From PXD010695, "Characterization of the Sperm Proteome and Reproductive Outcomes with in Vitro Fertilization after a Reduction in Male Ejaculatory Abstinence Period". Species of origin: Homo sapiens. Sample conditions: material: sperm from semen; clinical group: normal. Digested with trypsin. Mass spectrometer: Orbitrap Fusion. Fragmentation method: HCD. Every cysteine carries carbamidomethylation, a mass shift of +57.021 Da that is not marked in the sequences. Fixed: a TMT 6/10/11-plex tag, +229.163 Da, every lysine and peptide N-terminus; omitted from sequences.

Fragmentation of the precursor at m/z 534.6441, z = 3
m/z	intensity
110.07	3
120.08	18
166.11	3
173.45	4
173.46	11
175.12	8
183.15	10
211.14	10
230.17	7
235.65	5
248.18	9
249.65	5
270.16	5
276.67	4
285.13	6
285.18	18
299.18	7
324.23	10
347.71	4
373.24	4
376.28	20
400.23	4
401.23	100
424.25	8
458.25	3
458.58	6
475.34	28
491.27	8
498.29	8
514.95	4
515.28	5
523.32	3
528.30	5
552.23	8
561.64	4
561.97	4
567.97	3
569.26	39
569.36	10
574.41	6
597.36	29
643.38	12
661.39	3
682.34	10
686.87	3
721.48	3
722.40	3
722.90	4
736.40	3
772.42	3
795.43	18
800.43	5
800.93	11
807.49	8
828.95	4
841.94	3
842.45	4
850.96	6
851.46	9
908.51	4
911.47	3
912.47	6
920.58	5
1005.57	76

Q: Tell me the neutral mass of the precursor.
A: 1600.910 Da, i.e. (m/z − 1.00728) × 3.

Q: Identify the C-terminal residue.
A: The residue is arginine (R).

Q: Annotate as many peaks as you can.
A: b2+ 401.23; y8+ 1005.57; y4+ 569.26; b4+ 597.36; y6+ 795.43; a4+ 569.36; internal PI 211.14; internal PIL 324.23; internal PI-CO 183.15; y5+ 682.34; y1+ 175.12; b6+ 807.49; b3+ 498.29; y4-NH3+ 552.23; intact tag 230.17; y4++ 285.13; b7+ 920.58; y7+ 908.51; a2+ 373.24; imm H 110.07

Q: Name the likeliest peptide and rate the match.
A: GNPVPILIPCHR
Conf.: 0.99

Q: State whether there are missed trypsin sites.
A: None present.

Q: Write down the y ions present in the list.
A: y1, y4, y5, y6, y7 and y8.

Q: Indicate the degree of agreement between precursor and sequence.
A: The computed m/z is 534.6431; the error is therefore +1.9 ppm.